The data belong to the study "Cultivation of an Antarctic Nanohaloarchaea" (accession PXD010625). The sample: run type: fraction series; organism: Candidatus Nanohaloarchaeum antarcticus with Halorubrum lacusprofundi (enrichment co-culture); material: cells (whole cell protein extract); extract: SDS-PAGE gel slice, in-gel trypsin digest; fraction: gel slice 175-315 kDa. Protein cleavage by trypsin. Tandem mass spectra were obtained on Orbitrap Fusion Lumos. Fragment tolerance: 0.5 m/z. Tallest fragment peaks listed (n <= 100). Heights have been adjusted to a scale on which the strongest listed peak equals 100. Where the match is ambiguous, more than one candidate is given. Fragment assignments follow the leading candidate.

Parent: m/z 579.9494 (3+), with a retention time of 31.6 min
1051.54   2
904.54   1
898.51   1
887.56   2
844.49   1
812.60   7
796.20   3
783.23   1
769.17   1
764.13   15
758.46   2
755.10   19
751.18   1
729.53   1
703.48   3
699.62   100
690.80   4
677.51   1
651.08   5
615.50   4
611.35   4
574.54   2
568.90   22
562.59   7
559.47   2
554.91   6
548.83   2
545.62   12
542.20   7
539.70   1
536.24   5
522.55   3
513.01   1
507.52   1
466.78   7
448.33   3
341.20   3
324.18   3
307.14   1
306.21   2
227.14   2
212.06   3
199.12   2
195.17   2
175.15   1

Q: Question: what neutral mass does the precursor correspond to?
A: Mass (neutral) 1736.826 Da, computed as (m/z − 1.00728) × 3.

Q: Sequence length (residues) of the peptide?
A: Peptide length = 14 residues.

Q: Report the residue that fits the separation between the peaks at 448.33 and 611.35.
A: Gap of 163.02 observed, consistent with residue mass 163.06 for tyrosine (Y).

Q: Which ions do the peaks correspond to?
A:
448.33: y(4)
611.35: y(5)
522.55: y(8)++
615.50: y(9)++
651.08: y(10)++
699.62: y(11)++
466.78: y(11)+++
764.13: y(12)++
812.60: y(13)++
542.20: y(13)+++
212.06: b(2)
341.20: b(3)
755.10: y(12)-H2O++
324.18: b(3)-NH3

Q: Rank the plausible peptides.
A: NPEPAWREFYTTAR
Confidence: almost certain, 99%

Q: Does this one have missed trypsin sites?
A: 1, after R7.

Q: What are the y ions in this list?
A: y4, y5, y8, y9, y10, y11, y12 and y13.

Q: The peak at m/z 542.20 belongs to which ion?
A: m/z 542.20 is assigned as y(13)+++, that is, the last 13 residues (PEPAWREFYTTAR), charge 3+.

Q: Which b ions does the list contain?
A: b2 and b3.